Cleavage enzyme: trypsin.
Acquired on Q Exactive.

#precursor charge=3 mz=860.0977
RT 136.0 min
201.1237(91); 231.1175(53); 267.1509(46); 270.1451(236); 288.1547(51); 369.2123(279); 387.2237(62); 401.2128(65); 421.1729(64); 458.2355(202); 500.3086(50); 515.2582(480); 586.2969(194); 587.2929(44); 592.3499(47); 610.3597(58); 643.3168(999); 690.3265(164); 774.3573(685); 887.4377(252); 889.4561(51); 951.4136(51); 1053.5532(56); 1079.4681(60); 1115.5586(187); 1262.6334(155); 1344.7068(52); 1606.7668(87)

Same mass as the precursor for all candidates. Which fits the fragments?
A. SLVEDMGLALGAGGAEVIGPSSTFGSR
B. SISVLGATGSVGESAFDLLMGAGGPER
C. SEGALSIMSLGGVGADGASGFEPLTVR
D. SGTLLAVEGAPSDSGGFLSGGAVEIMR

B, that is, SISVLGATGSVGESAFDLLMGAGGPER. Matched b and y ions per candidate: 1 for A, 14 for B, 0 for C and 0 for D.

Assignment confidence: 0.99
Annotated peaks:
643.32: y7
774.36: y8
515.26: y5
369.21: b4-H2O
887.44: y9
270.15: b3-H2O
458.24: y4
586.30: y6
1115.56: y11
1262.63: y12
201.12: b2
1606.77: y16
401.21: y3
421.17: internal-SAFD
387.22: b4
610.36: b7-H2O
288.15: b3
500.31: b5